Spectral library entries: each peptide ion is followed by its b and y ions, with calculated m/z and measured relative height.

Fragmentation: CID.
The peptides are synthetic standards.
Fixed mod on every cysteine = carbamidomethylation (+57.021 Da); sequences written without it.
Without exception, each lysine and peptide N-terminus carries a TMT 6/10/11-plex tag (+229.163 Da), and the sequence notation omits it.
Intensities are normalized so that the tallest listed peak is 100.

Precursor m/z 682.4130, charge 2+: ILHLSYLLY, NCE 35
	295.165 Th / 2 y2
	353.744 Th / 2 b4^2
	397.260 Th / 5 b5^2
	456.338 Th / 4 b2
	478.792 Th / 32 b6^2
	535.334 Th / 100 b7^2
	591.876 Th / 70 b8^2
	593.397 Th / 5 b3
	658.345 Th / 1 y5
	706.481 Th / 3 b4
	793.513 Th / 3 b5
	956.577 Th / 4 b6
	1069.661 Th / 5 b7

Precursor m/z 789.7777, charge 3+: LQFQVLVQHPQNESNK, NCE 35
	343.254 Th / 3 b1
	376.276 Th / 12 y1
	471.313 Th / 6 b2
	474.751 Th / 2 y6^2
	490.319 Th / 9 y2
	523.277 Th / 32 y7^2
	577.351 Th / 21 y3
	591.807 Th / 9 y8^2
	618.381 Th / 6 b3
	661.893 Th / 18 b9^2
	705.370 Th / 5 y10^2
	706.393 Th / 11 y4
	710.419 Th / 2 b10^2
	746.440 Th / 21 b4
	761.912 Th / 6 y11^2
	774.448 Th / 14 b11^2
	811.447 Th / 4 y12^2
	820.436 Th / 25 y5
	831.470 Th / 9 b12^2
	845.508 Th / 29 b5
	875.476 Th / 1 y13^2
	895.991 Th / 12 b13^2
	939.507 Th / 3 b14^2
	948.495 Th / 10 y6
	949.010 Th / 7 y14^2
	958.592 Th / 26 b6
	996.529 Th / 8 b15^2
	1013.039 Th / 5 y15^2
	1045.548 Th / 100 y7
	1057.661 Th / 28 b7
	1182.606 Th / 7 y8
	1185.719 Th / 41 b8
	1322.778 Th / 15 b9
	1419.831 Th / 1 b10

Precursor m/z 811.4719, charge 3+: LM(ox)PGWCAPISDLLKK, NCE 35
	343.254 Th / 20 b1
	376.276 Th / 20 y1
	480.355 Th / 100 y4^2
	490.290 Th / 20 b2
	581.384 Th / 10 y6^2
	686.452 Th / 20 y8^2
	721.971 Th / 20 y9^2
	733.534 Th / 20 y2
	972.063 Th / 90 y13^2
	1029.070 Th / 20 b14^2
	1045.581 Th / 10 y14^2
	1061.511 Th / 10 b7
	1371.898 Th / 10 y8
	1473.707 Th / 10 b11

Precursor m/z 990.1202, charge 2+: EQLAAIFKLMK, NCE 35
	359.213 Th / 22 b1
	376.276 Th / 34 y1
	487.271 Th / 51 b2
	507.316 Th / 25 y2
	562.867 Th / 5 y5^2
	600.355 Th / 47 b3
	619.409 Th / 11 y6^2
	620.400 Th / 29 y3
	654.928 Th / 7 y7^2
	671.393 Th / 79 b4
	680.424 Th / 34 b8^2
	690.446 Th / 13 y8^2
	736.966 Th / 40 b9^2
	742.430 Th / 93 b5
	746.988 Th / 9 y9^2
	802.486 Th / 48 b10^2
	811.017 Th / 54 y10^2
	855.514 Th / 61 b6
	977.658 Th / 25 y4
	1002.582 Th / 12 b7
	1124.727 Th / 100 y5
	1237.811 Th / 55 y6
	1308.848 Th / 61 y7
	1359.840 Th / 28 b8
	1379.885 Th / 51 y8
	1472.924 Th / 23 b9
	1492.969 Th / 18 y9
	1603.965 Th / 25 b10
	1621.028 Th / 15 y10

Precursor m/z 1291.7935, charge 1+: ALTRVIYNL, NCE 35
	414.291 Th / 9 b2
	515.339 Th / 11 b3
	671.440 Th / 27 b4
	770.509 Th / 9 b5
	777.462 Th / 7 y6
	878.509 Th / 9 y7
	883.593 Th / 10 b6
	991.594 Th / 6 y8
	1046.656 Th / 28 b7
	1160.699 Th / 100 b8